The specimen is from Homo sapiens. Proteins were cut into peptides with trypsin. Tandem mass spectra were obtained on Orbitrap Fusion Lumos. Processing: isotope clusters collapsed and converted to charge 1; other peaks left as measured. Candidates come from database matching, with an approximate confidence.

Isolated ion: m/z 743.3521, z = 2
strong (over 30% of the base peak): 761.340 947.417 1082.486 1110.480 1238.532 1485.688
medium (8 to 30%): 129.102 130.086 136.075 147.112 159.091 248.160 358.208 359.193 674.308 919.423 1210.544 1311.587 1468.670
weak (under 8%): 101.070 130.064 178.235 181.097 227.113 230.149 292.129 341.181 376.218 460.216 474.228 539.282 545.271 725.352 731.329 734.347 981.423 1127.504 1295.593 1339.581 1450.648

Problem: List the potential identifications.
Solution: SRTEAESWYQTK, confident

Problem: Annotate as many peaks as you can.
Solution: 101.070 -> Imm-Q, 129.102 -> y1-H2O, 130.086 -> y1-NH3, 136.075 -> Imm-Y, 147.112 -> y1, 159.091 -> Imm-W, 227.113 -> b2-NH3, 230.149 -> y2-H2O, 248.160 -> y2, 292.129 -> int. YQ, 358.208 -> y3-H2O, 359.193 -> y3-NH3, 376.218 -> y3, 474.228 -> b4, 539.282 -> y4, 545.271 -> b5, 674.308 -> b6, 725.352 -> y5, 734.347 -> prec-H2O++, 761.340 -> b7, 919.423 -> a8, 947.417 -> b8, 1082.486 -> a9, 1110.480 -> b9, 1210.544 -> a10, 1238.532 -> b10, 1311.587 -> a11, 1339.581 -> b11, 1485.688 -> prec

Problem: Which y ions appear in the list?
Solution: y1, y2, y3, y4 and y5.

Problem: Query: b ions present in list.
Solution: b4, b5, b6, b7, b8, b9, b10 and b11.

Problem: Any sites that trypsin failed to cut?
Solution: 1 in total, after R2.